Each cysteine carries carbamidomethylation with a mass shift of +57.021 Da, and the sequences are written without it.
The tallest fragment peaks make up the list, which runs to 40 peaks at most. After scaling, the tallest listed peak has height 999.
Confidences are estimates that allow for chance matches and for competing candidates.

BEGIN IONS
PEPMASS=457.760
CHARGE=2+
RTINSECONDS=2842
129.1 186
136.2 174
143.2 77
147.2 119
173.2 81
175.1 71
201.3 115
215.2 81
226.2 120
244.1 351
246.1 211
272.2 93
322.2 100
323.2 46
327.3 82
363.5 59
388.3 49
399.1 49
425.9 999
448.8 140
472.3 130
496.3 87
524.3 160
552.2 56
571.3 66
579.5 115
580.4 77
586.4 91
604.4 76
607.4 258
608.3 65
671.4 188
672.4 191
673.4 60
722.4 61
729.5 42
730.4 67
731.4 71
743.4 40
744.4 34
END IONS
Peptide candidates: {"KPTVNMPK": "90%"}
Modifications: none
Formula: C40H71N11O11S
Theoretical neutral mass: 913.5055 Da
Bonds covered: 4 of 7
Organism: Danio rerio
Neutral mass: 913.505 Da
Residues whose order the peaks leave open: K1-P2, V4-M6
Fragment assignments: y1-H2O 129.1, y1 147.2, b2 226.2, y2 244.1, b3 327.3, prec-H2O++ 448.8, y4-NH3 472.3, y5-NH3 571.3, b6 671.4, y6-NH3 672.4, y6-NH3 M+1 673.4

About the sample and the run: Taxonomy: Danio rerio. The protein sample was treated with trypsin for digestion. MS/MS on LTQ Orbitrap, fragmentation by HCD. MS2 resolution: low (0.5 m/z tolerance).